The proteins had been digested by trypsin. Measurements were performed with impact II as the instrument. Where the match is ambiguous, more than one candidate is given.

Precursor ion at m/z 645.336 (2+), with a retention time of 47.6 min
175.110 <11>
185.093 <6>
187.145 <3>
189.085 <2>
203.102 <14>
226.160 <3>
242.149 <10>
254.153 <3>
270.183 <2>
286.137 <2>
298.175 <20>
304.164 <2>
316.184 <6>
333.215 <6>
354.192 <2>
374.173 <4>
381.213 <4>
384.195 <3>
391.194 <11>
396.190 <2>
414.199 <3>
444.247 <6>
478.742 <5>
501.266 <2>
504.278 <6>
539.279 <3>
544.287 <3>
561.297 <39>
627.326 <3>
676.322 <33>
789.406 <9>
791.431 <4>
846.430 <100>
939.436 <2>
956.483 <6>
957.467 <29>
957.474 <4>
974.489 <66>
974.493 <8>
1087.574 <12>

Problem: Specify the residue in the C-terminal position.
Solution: Arginine, symbol R.

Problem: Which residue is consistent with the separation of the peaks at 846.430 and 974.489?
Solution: Measured gap 128.059 versus residue mass 128.059: a match to glutamine (Q).

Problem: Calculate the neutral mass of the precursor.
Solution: 1288.657 Da, obtained as 2 × (m/z − 1.00728).

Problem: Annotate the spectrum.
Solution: y2 +ER at 304.164; y3 +S at 391.194; y4 +L at 504.278; y5 +G at 561.297; y6 +D at 676.322; y7 +L at 789.406; y8 +G at 846.430; y9 +Q at 974.489; y10 +I at 1087.574; y10(2+) at 544.287; b2 +TT at 203.102; b3 +I at 316.184; b4 +Q at 444.247; b5 +G at 501.266; y3-NH3 at 374.173; y9-H2O at 956.483; y9-NH3 at 957.467; y9-H2O(2+) at 478.742; b2-H2O at 185.093; b3-H2O at 298.175; a2 at 175.110; internal IQ at 242.149; internal GLD at 286.137; internal QGLD at 414.199

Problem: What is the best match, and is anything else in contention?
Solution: TTIQGLDGLSER, 99%

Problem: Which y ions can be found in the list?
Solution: y2, y3, y4, y5, y6, y7, y8, y9 and y10.

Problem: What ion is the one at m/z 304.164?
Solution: The m/z 304.164 peak is y2, meaning the last 2 residues (ER), charge 1+.

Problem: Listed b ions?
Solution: b2, b3, b4 and b5.